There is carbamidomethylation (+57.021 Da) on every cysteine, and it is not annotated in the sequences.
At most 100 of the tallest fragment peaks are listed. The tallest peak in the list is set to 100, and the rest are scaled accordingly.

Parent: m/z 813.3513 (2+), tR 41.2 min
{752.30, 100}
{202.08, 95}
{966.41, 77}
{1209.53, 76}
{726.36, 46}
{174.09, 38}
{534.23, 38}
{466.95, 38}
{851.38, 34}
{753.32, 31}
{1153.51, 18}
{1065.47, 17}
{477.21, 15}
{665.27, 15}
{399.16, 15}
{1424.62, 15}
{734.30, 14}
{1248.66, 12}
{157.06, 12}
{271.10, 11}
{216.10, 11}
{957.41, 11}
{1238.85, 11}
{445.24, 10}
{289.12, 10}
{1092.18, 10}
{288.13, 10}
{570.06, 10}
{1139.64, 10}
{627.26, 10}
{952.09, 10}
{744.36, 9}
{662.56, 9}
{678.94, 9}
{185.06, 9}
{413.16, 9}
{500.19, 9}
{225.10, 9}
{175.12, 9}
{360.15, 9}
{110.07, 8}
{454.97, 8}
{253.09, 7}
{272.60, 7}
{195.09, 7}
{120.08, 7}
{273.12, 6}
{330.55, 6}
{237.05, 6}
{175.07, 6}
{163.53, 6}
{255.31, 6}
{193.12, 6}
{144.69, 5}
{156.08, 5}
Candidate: NSSQGSVDVSMGHSSF, confident
Elemental formula: C65H100N20O27S
Calculated mass: 1624.6787 Da
Precursor error: +5.7 ppm
Backbone bonds with an ion: 10 of 15
Protein match: Forkhead box protein K2 (FOXK2, Q01167)
Location: 59-74
Organism: Homo sapiens
Order not shown by the fragments: N1-S2, G5-S6, H13-F16
Peak identities:
- immonium H, 110.07
- immonium F, 120.08
- internal-SS-H2O, 157.06
- a_2, 174.09
- internal-SS, 175.07
- b_2-NH3, 185.06
- internal-GH, 195.09
- b_2, 202.08
- internal-SQ, 216.10
- internal-HS, 225.10
- b_3-H2O, 271.10
- internal-SQG, 273.12
- b_3, 289.12
- internal-SSQG, 360.15
- b_4-H2O, 399.16
- y_4, 477.21
- y_5, 534.23
- y_6, 665.27
- y_7-H2O, 734.30
- y_7, 752.30
- y_8, 851.38
- y_9, 966.41
- y_10, 1065.47
- y_12, 1209.53
- y_14, 1424.62

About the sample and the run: Sample origin: Homo sapiens. The method of fragmentation was HCD.